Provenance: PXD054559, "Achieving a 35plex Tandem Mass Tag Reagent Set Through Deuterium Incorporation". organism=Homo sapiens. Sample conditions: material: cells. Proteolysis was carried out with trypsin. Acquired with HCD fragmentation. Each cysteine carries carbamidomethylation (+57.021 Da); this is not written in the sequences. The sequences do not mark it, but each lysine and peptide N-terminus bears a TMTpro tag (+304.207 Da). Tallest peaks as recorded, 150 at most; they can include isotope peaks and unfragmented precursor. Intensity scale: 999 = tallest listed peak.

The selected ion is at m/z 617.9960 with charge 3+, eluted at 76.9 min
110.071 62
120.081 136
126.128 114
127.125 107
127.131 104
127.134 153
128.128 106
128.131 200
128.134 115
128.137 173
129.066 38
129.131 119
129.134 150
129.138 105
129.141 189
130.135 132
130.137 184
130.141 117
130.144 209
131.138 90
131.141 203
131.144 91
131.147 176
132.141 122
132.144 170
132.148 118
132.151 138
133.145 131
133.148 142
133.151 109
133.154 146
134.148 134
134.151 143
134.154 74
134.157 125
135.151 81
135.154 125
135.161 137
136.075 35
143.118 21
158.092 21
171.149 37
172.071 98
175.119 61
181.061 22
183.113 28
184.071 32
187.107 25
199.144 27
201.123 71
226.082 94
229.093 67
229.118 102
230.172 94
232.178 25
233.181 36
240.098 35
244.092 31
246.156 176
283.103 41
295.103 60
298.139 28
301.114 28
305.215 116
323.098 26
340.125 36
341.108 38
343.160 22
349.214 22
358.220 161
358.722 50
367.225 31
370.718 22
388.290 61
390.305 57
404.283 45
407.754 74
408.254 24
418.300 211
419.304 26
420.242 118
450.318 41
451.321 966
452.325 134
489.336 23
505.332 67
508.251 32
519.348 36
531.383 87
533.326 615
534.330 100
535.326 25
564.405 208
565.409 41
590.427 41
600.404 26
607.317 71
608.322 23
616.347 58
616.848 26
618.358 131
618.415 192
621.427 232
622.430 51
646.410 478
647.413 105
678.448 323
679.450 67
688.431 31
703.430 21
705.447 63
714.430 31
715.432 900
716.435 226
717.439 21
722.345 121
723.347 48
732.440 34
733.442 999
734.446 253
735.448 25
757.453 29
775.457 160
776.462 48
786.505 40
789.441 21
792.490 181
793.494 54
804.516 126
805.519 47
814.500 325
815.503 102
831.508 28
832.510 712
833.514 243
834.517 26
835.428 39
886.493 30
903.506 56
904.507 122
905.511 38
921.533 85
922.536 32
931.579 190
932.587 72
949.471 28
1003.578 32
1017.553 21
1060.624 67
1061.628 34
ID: DLIEQNIDVFDAR (99%)
PTMs: only the fixed ones
Chemical formula: C75[13C]7H131N19[15N]2O27
Theoretical neutral mass: 1850.9699 Da
Intensity explained: 43%
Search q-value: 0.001
Annotation: y1 at 175.119, y2 at 246.156, y4 at 508.251, y5 at 607.317, y6 at 722.345, y7 at 835.428, y8 at 949.471, b1 at 420.242, b2 at 533.326, b3 at 646.410, b4 at 775.457, b5 at 903.506, b6 at 1017.553, y1-NH3 at 158.092, b5-NH3 at 886.493, a2 at 505.332, int NID at 343.160, imm F at 120.081, tag ion at 305.215, reporter at 126.128, reporter at 127.125, reporter at 127.131, reporter at 127.134, reporter at 128.128, reporter at 128.131, reporter at 128.134, reporter at 128.137, reporter at 129.131, reporter at 129.134, reporter at 129.138, reporter at 129.141, reporter at 130.135, reporter at 130.137, reporter at 130.141, reporter at 130.144, reporter at 131.138, reporter at 131.141, reporter at 131.144, reporter at 131.147, reporter at 132.141, reporter at 132.144, reporter at 132.148, reporter at 132.151, reporter at 133.145, reporter at 133.148, reporter at 133.151, reporter at 133.154, reporter at 134.148, reporter at 134.151, reporter at 134.154, reporter at 134.157, reporter at 135.151, reporter at 135.154, reporter at 135.161, b2 M+1 at 534.330, y5 M+1 at 608.322, b3 M+1 at 647.413, y6 M+1 at 723.347, b4 M+1 at 776.462